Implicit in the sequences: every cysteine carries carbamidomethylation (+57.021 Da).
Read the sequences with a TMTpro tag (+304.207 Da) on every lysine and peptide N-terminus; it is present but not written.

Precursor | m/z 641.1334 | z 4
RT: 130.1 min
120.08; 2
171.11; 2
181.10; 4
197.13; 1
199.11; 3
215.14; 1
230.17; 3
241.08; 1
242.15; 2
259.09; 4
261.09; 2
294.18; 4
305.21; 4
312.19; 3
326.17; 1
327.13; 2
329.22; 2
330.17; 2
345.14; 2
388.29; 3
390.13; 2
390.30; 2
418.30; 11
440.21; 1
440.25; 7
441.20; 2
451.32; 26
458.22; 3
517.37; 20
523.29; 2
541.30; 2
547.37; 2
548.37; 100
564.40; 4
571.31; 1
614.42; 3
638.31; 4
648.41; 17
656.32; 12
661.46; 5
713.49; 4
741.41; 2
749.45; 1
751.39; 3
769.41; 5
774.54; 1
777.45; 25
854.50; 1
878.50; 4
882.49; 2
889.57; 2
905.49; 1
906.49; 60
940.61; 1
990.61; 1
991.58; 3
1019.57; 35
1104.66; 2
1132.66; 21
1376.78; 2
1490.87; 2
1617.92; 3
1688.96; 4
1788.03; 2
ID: LVMEELLPTLQTDLLPK (confident)
Chemical formula: C105[13C]14H203N21[15N]4O33S | Precursor error: -0.1 ppm | Explained intensity: 86% | Cleavages seen: 13 of 16 | Protein match: Protein Niban 1 (Niban1, Q3UW53) | Protein's organism: Mus musculus | Order not shown by the fragments: P8-Q11
Annotated peaks: y1 = 451.32; y2 = 548.37; y3 = 661.46; y4 = 774.54; y5 = 889.57; y6 = 990.61; b1 = 418.30; b2 = 517.37; b3 = 648.41; b4 = 777.45; b5 = 906.49; b6 = 1019.57; b7 = 1132.66; a1 = 390.30; a4 = 749.45; a5 = 878.50; a6 = 991.58; a7 = 1104.66; int PT-CO = 171.11; int PT-H2O = 181.10; int TL-H2O = 197.13; int PT = 199.11; int TL = 215.14; int EE-H2O = 241.08; int LQ = 242.15; int EE = 259.09; int ME = 261.09; int LPT-H2O = 294.18; int LPT = 312.19; int QTD-H2O = 327.13; int TDL = 330.17; int QTD = 345.14; int MEE = 390.13; int PTLQ = 440.25; int LQTD = 458.22; int PTLQT = 541.30; int PTLQTD = 656.32; tag ion = 305.21

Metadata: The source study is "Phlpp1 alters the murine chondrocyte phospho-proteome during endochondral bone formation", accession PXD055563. This one is from Mus musculus. Sample details: material: chondrocytes; extract: total protein (unenriched); fraction: 01. The peptides come from proteins digested with trypsin. MS instrument: Orbitrap Fusion Lumos.